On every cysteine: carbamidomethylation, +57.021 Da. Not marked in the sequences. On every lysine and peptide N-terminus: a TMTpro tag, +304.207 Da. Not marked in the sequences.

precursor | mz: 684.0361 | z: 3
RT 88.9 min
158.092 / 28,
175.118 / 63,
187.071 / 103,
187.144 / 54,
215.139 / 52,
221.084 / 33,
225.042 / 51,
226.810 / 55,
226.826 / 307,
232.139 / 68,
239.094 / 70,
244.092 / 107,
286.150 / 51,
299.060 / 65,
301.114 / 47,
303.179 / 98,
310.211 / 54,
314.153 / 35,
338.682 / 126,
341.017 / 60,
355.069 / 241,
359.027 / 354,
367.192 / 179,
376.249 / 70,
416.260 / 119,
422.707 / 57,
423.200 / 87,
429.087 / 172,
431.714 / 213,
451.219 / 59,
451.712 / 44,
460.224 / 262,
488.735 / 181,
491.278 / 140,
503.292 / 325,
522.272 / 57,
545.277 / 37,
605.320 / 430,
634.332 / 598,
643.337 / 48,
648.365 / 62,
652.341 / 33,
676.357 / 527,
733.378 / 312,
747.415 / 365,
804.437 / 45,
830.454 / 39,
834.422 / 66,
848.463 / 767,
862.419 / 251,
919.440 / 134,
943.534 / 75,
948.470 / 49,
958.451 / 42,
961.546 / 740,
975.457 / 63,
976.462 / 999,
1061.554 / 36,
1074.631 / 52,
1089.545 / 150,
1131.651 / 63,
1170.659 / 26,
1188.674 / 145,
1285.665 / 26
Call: ADNAGEGGILTLMSLAGR (99%)
Modified residues: only the fixed ones; Precursor mass error: +0.8 ppm; Intensity explained: 71%; Neutral mass: 2049.086 Da; Order not shown by the fragments: none
Peak assignments: 158.092: y1-17 | 175.118: y1 | 187.071: internal GE | 187.144: internal LT-28 | 215.139: internal LT | 232.139: y2 | 244.092: internal GEG | 286.150: y3-17 | 301.114: internal DNA | 303.179: y3 | 376.249: b1 | 416.260: y4 | 491.278: b2 | 503.292: y5 | 605.320: b3 | 634.332: y6 | 648.365: a4 | 676.357: b4 | 733.378: b5 | 747.415: y7 | 830.454: y8-18 | 834.422: a6 | 848.463: y8 | 862.419: b6 | 919.440: b7 | 943.534: y9-18 | 948.470: a8 | 958.451: b8-18 | 961.546: y9 | 976.462: b8 | 1061.554: a9 | 1074.631: y10 | 1089.545: b9 | 1131.651: y11 | 1170.659: y12-18 | 1188.674: y12 | 1285.665: b11-18

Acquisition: Digested with trypsin. The spectra were recorded on Orbitrap Fusion Lumos.